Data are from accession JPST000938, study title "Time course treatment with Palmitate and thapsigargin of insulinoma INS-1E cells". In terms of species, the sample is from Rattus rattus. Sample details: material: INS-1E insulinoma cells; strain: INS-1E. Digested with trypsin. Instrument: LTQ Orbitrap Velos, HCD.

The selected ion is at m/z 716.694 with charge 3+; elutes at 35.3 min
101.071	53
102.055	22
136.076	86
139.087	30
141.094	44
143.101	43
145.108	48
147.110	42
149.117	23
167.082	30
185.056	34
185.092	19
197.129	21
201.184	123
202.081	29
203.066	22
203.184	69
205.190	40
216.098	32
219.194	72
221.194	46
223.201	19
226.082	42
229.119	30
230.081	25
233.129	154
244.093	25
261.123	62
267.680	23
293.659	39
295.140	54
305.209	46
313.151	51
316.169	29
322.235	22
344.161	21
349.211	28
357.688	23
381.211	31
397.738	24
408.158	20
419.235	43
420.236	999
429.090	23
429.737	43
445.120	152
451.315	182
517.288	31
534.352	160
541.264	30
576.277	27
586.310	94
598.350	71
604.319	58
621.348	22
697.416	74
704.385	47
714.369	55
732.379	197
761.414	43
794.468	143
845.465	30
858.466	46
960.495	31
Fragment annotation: 451.315 y1 +K(itraq8); 598.350 y2 +M(ox); 761.414 y3 +Y; 381.211 y3 2+; 858.466 y4 +P; 429.737 y4 2+; 420.236 b1 +(itraq8)-D; 517.288 b2 +P; 604.319 b3 +S; 732.379 b4 +Q; 845.465 b5 +I; 960.495 b6 +D; 534.352 y2-CH4SO; 697.416 y3-CH4SO; 349.211 y3-CH4SO 2+; 794.468 y4-CH4SO; 397.738 y4-CH4SO 2+; 586.310 b3-H2O; 714.369 b4-H2O; 704.385 a4; 167.082 PS-H2O internal; 185.056 DS-H2O internal; 185.092 PS internal; 202.081 SN internal; 203.066 DS internal; 216.098 SQ internal; 226.082 NE-H2O internal; 229.119 ID internal; 233.129 PY-CO internal; 244.093 NE internal; 261.123 PY internal; 295.140 PSQ-H2O internal; 313.151 PSQ internal; 408.158 PYM(ox) internal; 541.264 PSQID internal; 101.071 Imm-Q; 102.055 Imm-E; 136.076 Imm-Y; 305.209 intact tag
Top hit: (itraq8)-DPSQIDSNEPYM(ox)K(itraq8) - 99%
Molecular formula: C78[13C]14H146N22[15N]2O32S
Theoretical neutral mass: 2147.0666 Da
Intensity explained: 75%
Bond coverage: 10 of 12
Source protein: Eukaryotic translation initiation factor 3 subunit I (Eif3i, B0BNA7)
Measured neutral mass: 2147.060 Da
Residues whose order the peaks leave open: S7-E9